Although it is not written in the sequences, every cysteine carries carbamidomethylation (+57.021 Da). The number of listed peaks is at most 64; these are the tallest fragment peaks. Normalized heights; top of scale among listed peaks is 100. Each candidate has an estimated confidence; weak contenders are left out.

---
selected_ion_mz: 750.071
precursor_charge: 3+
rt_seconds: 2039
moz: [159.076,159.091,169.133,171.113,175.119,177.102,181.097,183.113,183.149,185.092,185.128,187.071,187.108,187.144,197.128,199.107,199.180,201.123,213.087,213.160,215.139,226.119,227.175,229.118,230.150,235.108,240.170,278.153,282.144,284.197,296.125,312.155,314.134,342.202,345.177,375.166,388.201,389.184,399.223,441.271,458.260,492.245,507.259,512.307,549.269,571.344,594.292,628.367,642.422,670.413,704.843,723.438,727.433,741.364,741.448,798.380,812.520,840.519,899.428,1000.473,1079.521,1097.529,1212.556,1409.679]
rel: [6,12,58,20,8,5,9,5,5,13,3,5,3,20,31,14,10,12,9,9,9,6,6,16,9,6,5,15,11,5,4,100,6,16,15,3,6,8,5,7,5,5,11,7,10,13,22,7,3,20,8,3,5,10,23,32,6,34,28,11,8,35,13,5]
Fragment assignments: 278.153 y2 +MK | 507.259 y4 +TQ | 594.292 y5 +S | 741.364 y6 +F | 798.380 y7 +G | 899.428 y8 +T | 1000.473 y9 +T | 1097.529 y10 +P | 549.269 y10 2+ | 1212.556 y11 +D | 704.843 y13 2+ +PV | 230.150 b2 +TK | 345.177 b3 +D | 458.260 b4 +L | 571.344 b5 +L | 670.413 b6 +V | 741.448 b7 +A | 840.519 b8 +V | 388.201 y3-H2O | 389.184 y3-NH3 | 1079.521 y10-H2O | 723.438 b7-H2O | 642.422 a6 | 812.520 a8 | 284.197 LVA internal | 296.125 DPT-H2O internal | 312.155 PVD internal | 314.134 DPT internal | 342.202 DLL internal | 441.271 DLLV internal
Candidate: TKDLLVAVPVDPTTGFSTQMK - firm, 99%
Modifications: none
Backbone bonds with an ion: 16 of 20
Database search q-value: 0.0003
Neutral mass: 2247.191 Da

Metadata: Proteolytic enzyme: trypsin. Spectra were recorded on Q Exactive using HCD fragmentation.